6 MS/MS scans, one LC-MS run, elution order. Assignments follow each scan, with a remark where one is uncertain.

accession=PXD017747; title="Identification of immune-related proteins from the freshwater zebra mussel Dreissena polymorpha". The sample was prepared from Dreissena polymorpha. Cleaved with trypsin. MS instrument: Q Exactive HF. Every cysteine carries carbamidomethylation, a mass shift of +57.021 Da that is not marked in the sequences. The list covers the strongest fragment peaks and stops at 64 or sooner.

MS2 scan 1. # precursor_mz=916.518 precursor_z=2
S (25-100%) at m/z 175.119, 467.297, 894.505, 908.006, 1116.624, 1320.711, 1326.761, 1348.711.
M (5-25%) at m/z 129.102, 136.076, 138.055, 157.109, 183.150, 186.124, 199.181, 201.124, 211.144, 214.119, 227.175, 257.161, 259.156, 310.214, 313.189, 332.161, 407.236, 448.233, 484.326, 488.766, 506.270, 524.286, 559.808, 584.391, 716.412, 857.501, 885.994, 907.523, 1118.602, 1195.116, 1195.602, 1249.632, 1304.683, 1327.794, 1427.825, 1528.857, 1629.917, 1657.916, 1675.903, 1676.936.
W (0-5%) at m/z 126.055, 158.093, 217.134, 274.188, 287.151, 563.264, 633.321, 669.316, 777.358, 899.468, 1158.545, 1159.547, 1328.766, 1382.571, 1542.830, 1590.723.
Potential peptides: unknown

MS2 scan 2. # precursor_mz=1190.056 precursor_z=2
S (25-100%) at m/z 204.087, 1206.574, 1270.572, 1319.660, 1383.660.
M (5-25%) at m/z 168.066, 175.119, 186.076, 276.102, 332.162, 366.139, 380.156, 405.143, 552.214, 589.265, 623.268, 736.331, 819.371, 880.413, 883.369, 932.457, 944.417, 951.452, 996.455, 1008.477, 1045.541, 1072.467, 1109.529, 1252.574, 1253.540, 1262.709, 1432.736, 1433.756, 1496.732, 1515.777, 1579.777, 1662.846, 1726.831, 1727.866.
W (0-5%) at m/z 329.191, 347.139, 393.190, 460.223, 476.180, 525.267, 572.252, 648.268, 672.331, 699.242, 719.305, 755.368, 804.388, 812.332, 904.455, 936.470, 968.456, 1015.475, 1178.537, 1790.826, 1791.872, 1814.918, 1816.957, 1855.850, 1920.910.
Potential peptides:
1. LAMQEFM(diox)ILPTGASSFTEAM(ox)R (doubtful)
2. LAM(diox)QEFMILPTGASSFTEAM(ox)R (doubtful)
Positional isomers that this scan does not fully resolve.
Peak labels for the first candidate: [(175.119, "y(1)"), (393.190, "y(3)"), (944.417, "y(8)"), (1072.467, "y(10)"), (1270.572, "y(12)"), (1383.660, "y(13)"), (1496.732, "y(14)"), (968.456, "y(17)++"), (883.369, "b(7)"), (996.455, "b(8)"), (1109.529, "b(9)"), (1206.574, "b(10)"), (329.191, "y(3)-CH4SO"), (880.413, "y(8)-CH4SO"), (951.452, "y(9)-CH4SO"), (1008.477, "y(10)-CH4SO"), (1252.574, "y(12)-H2O"), (1253.540, "y(12)-NH3"), (1319.660, "y(13)-CH4SO"), (1432.736, "y(14)-CH4SO")]

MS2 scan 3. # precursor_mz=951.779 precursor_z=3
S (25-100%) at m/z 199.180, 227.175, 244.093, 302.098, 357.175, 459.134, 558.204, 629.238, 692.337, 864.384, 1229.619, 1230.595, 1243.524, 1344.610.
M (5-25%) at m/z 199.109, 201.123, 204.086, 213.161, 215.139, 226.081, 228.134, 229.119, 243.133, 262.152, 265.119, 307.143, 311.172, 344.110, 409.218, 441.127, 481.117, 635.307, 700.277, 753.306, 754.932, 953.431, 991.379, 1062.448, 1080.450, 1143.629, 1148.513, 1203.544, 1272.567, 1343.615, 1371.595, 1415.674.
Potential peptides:
1. LLLTYAGEEFEDVQYESGDGPEFSR picked at isotope +2 (fairly confident)
PTMs: none; Theoretical neutral mass: 2850.2872 Da; Protein's organism: Dreissena polymorpha
Peak labels: [(262.152, "y(2)"), (409.218, "y(3)"), (635.307, "y(5)"), (692.337, "y(6)"), (864.384, "y(8)"), (1080.450, "y(10)"), (1243.524, "y(11)"), (1371.595, "y(12)"), (227.175, "b(2)"), (1062.448, "y(10)-H2O"), (199.180, "a(2)")]

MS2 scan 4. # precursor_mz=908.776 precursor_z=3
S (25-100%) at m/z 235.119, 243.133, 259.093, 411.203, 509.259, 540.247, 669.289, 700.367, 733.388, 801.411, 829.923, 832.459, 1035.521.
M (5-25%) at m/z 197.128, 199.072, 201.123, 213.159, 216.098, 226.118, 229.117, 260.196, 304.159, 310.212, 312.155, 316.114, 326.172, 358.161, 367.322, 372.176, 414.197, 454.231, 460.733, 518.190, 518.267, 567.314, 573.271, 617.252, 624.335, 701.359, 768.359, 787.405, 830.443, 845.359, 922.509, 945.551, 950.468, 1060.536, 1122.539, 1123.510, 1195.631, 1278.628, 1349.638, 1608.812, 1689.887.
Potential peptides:
1. MADEAVCIGPAPTSQSYLVMDNILK picked at isotope +1 (fairly confident)
PTMs: only the fixed ones; Theoretical neutral mass: 2722.3016 Da; Protein's organism: Dreissena polymorpha
Peak labels: [(260.196, "y(2)"), (733.388, "y(6)"), (832.459, "y(7)"), (945.551, "y(8)"), (1195.631, "y(10)"), (1608.812, "y(14)"), (518.190, "b(5)"), (617.252, "b(6)")]

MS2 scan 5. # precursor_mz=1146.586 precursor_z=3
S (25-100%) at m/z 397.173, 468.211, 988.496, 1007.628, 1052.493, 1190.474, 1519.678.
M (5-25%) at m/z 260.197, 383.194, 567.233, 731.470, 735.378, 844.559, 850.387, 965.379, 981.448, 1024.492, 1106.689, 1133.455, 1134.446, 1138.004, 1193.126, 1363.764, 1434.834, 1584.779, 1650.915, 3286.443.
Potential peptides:
1. LGGGM(ox)HGLGQGAPPSDAPAVDTAEQVYISSLALLK picked at isotope +1 (fairly confident)
PTMs: oxidation on M5; Theoretical neutral mass: 3435.7344 Da; Protein's organism: Dreissena polymorpha
Peak labels: [(260.197, "y(2)"), (731.470, "y(7)"), (844.559, "y(8)"), (1007.628, "y(9)"), (1106.689, "y(10)"), (1363.764, "y(12)"), (1434.834, "y(13)"), (1650.915, "y(15)"), (1193.126, "y(23)++"), (981.448, "b(11)"), (1052.493, "b(12)"), (1519.678, "b(17)"), (988.496, "b(12)-CH4SO"), (383.194, "PAVD internal"), (397.173, "PPSD internal"), (468.211, "PPSDA internal")]

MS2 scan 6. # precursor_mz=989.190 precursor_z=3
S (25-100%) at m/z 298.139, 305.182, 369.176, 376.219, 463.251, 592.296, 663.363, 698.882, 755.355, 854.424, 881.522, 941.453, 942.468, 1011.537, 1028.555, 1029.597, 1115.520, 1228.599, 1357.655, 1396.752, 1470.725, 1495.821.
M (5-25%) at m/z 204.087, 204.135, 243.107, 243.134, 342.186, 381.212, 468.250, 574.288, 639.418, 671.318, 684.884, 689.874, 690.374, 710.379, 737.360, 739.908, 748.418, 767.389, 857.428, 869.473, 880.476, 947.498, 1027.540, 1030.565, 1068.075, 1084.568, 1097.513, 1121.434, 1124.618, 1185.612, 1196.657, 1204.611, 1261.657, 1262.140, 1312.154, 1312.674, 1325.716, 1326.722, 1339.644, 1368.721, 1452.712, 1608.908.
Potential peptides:
1. KLVQGLGGQFPAEAVLELSSSVYESATGK (leaning)
Peak labels: [(204.135, "y(2)"), (305.182, "y(3)"), (376.219, "y(4)"), (463.251, "y(5)"), (592.296, "y(6)"), (755.355, "y(7)"), (854.424, "y(8)"), (941.453, "y(9)"), (1115.520, "y(11)"), (1228.599, "y(12)"), (1357.655, "y(13)"), (1470.725, "y(14)"), (639.418, "b(6)"), (881.522, "b(9)"), (1196.657, "b(12)"), (1325.716, "b(13)"), (663.363, "b(13)++"), (1396.752, "b(14)"), (698.882, "b(14)++"), (1495.821, "b(15)"), (748.418, "b(15)++"), (1608.908, "b(16)"), (869.473, "b(17)++"), (574.288, "y(6)-H2O"), (369.176, "y(7)-H2O++"), (1097.513, "y(11)-H2O"), (1339.644, "y(13)-H2O"), (1452.712, "y(14)-H2O"), (689.874, "b(14)-H2O++"), (690.374, "b(14)-NH3++"), (739.908, "b(15)-NH3++"), (243.107, "GGQ internal"), (243.134, "LE internal"), (298.139, "PAE internal"), (1326.722, "b(13) iso1")]